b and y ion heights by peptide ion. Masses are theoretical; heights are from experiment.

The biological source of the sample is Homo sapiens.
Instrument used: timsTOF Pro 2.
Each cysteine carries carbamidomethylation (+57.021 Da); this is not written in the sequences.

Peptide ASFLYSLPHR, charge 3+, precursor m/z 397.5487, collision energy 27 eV
409.231 64.6 "y3"
522.315 63.5 "y4"
609.347 100.0 "y5"
772.410 35.4 "y6"
885.494 36.5 "y7"

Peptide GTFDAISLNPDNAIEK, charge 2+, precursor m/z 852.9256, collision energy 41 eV
389.239 42.1 "y3"
421.172 49.1 "b4"
460.277 43.8 "y4"
492.209 100.0 "b5"
574.320 52.6 "y5"
605.293 64.9 "b6"
692.325 53.8 "b7"
786.399 64.3 "y7"
900.442 47.9 "y8"
1013.526 56.7 "y9"
1100.558 37.4 "y10"
1213.642 48.5 "y11"

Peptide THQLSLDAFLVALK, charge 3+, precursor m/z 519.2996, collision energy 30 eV
239.114 37.4 "b2"
331.234 87.4 "y3"
345.731 52.5 "y6 2+"
367.172 29.8 "b3"
430.302 31.3 "y4"
480.257 37.9 "b4"
543.386 52.0 "y5"
567.289 100.0 "b5"
680.373 37.9 "b6"
690.455 50.0 "y6"
761.492 25.2 "y7"
795.400 49.5 "b7"
866.437 29.3 "b8"
876.519 64.2 "y8"
989.603 28.3 "y9"
1013.505 25.8 "b9"
1126.589 21.2 "b10"

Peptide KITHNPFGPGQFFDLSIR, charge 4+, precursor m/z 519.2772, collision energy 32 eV
288.203 11.1 "y2"
297.672 16.3 "b5 2+"
375.235 8.6 "y3"
448.243 16.7 "b8 2+"
480.293 12.5 "b4"
488.319 9.4 "y4"
496.769 24.6 "b9 2+"
525.280 20.7 "b10 2+"
541.785 17.6 "y9 2+"
589.309 14.4 "b11 2+"
594.336 23.8 "b5"
603.346 100.0 "y5"
662.844 13.8 "b12 2+"
691.389 7.3 "b6"
736.378 10.9 "b13 2+"
750.414 51.5 "y6"
793.891 13.9 "b14 2+"
838.457 6.9 "b7"
895.478 20.5 "b8"
897.483 12.2 "y7"
992.531 10.7 "b9"
1049.553 6.5 "b10"
1082.563 13.0 "y9"
1177.611 12.5 "b11"

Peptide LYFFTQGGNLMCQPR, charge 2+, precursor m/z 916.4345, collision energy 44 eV
272.172 42.5 "y2"
277.155 37.3 "b2"
400.230 29.7 "y3"
424.223 78.8 "b3"
560.261 100.0 "y4"
571.292 25.0 "b4"
672.339 51.4 "b5"
691.301 57.1 "y5"
800.398 59.9 "b6"
804.385 30.7 "y6"
857.419 42.0 "b7"
918.428 34.9 "y7"
975.450 44.8 "y8"
1028.484 41.0 "b9"
1032.471 38.7 "y9"
1141.568 30.7 "b10"
1160.530 33.0 "y10"
1261.578 22.6 "y11"
1272.608 32.1 "b11"
1408.646 51.4 "y12"
1432.639 31.6 "b12"
1555.714 23.6 "y13"
1560.697 43.9 "b13"

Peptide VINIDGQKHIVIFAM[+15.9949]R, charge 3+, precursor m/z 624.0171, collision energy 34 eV
376.710 43.0 "y6 2+"
503.277 100.0 "b9 2+"
559.819 19.3 "b10 2+"
752.412 83.6 "y6"
848.466 27.5 "b15 2+"
865.496 42.7 "y7"
868.489 19.3 "b8"
1005.548 64.6 "b9"
1118.632 7.0 "b10"

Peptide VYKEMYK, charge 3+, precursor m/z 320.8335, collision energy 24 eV
310.176 39.1 "y2"
349.681 75.1 "y5 2+"
431.212 65.8 "y6 2+"
441.217 49.1 "y3"
570.259 100.0 "y4"
698.354 54.1 "y5"

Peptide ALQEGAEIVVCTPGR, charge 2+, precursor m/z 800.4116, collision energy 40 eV
313.187 49.3 "b3"
329.193 19.8 "y3"
430.241 54.8 "y4"
442.230 30.9 "b4"
499.251 44.7 "b5"
570.288 30.4 "b6"
590.271 52.5 "y5"
689.340 93.6 "y6"
699.331 100.0 "b7"
788.408 38.3 "y7"
812.415 51.6 "b8"
901.492 35.9 "y8"
911.483 19.4 "b9"
1010.552 39.6 "b10"
1030.535 65.4 "y9"
1101.572 13.4 "y10"
1158.594 34.6 "y11"
1287.636 30.0 "y12"
1368.683 24.9 "b13"
1415.695 10.6 "y13"

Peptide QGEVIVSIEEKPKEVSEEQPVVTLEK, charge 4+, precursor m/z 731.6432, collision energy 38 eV
276.155 12.4 "y2"
315.130 13.2 "b3"
389.239 11.1 "y3"
393.242 18.7 "y7 2+"
414.198 11.3 "b4"
457.271 20.5 "y8 2+"
490.287 31.4 "y4"
527.282 18.9 "b5"
586.314 12.6 "y10 2+"
589.356 32.1 "y5"
626.351 21.8 "b6"
679.364 11.8 "y12 2+"
688.424 27.7 "y6"
713.383 14.7 "b7"
743.885 19.0 "y13 2+"
783.922 12.3 "b14 2+"
785.477 100.0 "y7"
807.933 20.6 "y14 2+"
856.459 19.2 "y15 2+"
913.535 10.3 "y8"
941.494 1.9 "b17 2+"
955.509 8.4 "b9"
985.028 9.0 "y17 2+"
1006.015 9.0 "b18 2+"
1042.578 6.9 "y9"
1049.549 11.5 "y18 2+"
1070.044 16.5 "b19 2+"
1118.571 3.5 "b20 2+"
1149.607 10.3 "y20 2+"
1171.620 6.3 "y10"
1199.142 10.5 "y21 2+"
1255.684 9.5 "y22 2+"
1258.652 10.8 "y11"
1486.764 6.6 "y13"

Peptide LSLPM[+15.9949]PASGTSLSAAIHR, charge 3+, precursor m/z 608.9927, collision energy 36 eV
312.178 35.2 "y2"
411.260 39.4 "b4"
425.262 44.9 "y3"
496.299 46.3 "y4"
550.296 39.8 "y11 2+"
558.296 23.1 "b5"
567.336 97.7 "y5"
634.341 95.8 "y13 2+"
654.368 100.0 "y6"
655.348 25.9 "b6"
707.859 44.9 "y14 2+"
726.385 18.1 "b7"
756.385 28.2 "y15 2+"
767.452 31.0 "y7"
813.417 30.6 "b8"
854.484 33.3 "y8"
870.439 27.8 "b9"
955.532 14.4 "y9"
971.487 28.2 "b10"
1012.553 19.4 "y10"
1058.519 28.2 "b11"
1099.585 27.8 "y11"
1170.623 38.4 "y12"
1171.603 19.0 "b12"
1267.675 18.5 "y13"

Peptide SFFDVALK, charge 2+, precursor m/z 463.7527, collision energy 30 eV
235.108 23.2 "b2"
260.197 29.8 "y2"
331.234 57.0 "y3"
430.302 65.8 "y4"
545.329 100.0 "y5"
692.398 82.0 "y6"
839.466 34.2 "y7"

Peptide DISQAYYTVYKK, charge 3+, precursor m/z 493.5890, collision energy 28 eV
275.208 46.0 "y2"
438.271 54.7 "y3"
515.246 59.1 "b5"
518.279 65.7 "y8 2+"
537.340 53.3 "y4"
582.308 62.8 "y9 2+"
625.824 100.0 "y10 2+"
638.387 29.9 "y5"
678.309 32.8 "b6"
801.451 63.5 "y6"
964.514 22.6 "y7"
1035.551 63.5 "y8"

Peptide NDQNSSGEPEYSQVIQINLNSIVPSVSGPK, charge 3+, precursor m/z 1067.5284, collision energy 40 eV
388.219 50.5 "y4"
559.211 42.0 "b5"
671.372 100.0 "y7"
712.909 61.2 "y14 2+"
770.441 43.1 "y8"
832.307 28.7 "b8"
883.525 30.3 "y9"
970.557 23.4 "y10"
990.560 29.8 "y19 2+"
1058.402 27.7 "b10"
1185.139 53.2 "y22 2+"
1308.497 47.9 "b12"
1552.869 28.2 "y15"

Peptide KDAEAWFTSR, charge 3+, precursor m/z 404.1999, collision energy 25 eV
244.129 19.3 "b2"
262.151 2.3 "y2"
315.166 11.5 "b3"
351.166 7.3 "b6 2+"
363.199 100.0 "y3"
384.195 4.2 "y6 2+"
444.209 11.3 "b4"
475.224 8.6 "b8 2+"
510.267 38.3 "y4"
515.246 81.6 "b5"
696.346 26.8 "y5"
701.325 30.1 "b6"
767.383 5.4 "y6"
848.394 5.7 "b7"
896.426 4.2 "y7"